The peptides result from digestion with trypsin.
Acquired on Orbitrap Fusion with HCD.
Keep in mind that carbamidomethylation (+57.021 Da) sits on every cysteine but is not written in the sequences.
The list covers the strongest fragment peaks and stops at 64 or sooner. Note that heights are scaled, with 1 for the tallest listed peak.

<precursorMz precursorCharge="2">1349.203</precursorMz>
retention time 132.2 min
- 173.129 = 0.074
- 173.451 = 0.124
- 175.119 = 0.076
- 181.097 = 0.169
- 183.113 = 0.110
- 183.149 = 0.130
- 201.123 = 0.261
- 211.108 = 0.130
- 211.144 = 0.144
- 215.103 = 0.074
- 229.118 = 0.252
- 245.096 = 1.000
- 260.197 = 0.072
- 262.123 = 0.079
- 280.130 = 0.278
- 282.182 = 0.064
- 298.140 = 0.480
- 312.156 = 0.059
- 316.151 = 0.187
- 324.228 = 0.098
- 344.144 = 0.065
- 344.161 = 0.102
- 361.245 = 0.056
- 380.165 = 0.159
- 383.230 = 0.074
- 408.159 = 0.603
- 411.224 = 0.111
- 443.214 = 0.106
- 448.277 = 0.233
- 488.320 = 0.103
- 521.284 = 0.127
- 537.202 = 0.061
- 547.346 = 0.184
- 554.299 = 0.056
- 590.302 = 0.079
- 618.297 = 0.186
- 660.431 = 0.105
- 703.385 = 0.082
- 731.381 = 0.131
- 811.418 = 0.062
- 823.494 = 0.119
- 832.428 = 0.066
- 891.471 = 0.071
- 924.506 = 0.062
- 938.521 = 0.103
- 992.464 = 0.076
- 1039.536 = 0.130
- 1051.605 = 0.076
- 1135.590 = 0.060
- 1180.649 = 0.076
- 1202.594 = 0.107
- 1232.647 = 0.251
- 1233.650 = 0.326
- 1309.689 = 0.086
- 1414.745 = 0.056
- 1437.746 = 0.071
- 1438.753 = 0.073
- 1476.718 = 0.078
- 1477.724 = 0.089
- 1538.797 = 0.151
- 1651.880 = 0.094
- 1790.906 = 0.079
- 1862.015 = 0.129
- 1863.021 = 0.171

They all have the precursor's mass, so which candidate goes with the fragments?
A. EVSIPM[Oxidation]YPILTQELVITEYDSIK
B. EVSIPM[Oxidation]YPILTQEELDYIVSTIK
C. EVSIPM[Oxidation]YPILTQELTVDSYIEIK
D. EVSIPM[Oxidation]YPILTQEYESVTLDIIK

Pick B, EVSIPM[Oxidation]YPILTQEELDYIVSTIK.

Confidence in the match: 99%
Peak assignments:
  260.197 y2+
  361.245 y3+
  448.277 y4+
  547.346 y5+
  660.431 y6+
  823.494 y7+
  938.521 y8+
  1051.605 y9+
  1180.649 y10+
  1309.689 y11+
  1437.746 y12+
  1538.797 y13+
  1651.880 y14+
  1862.015 y16+
  229.118 b2+
  316.151 b3+
  211.108 b2-H2O+
  298.140 b3-H2O+
  411.224 b4-H2O+
  201.123 a2+
  324.228 internal-PIL
  408.159 internal-PM[Oxidation]Y
  618.297 internal-PM[Oxidation]YPI
  731.381 internal-PM[Oxidation]YPIL
  1438.753 y12+ isotope
  1863.021 y16+ isotope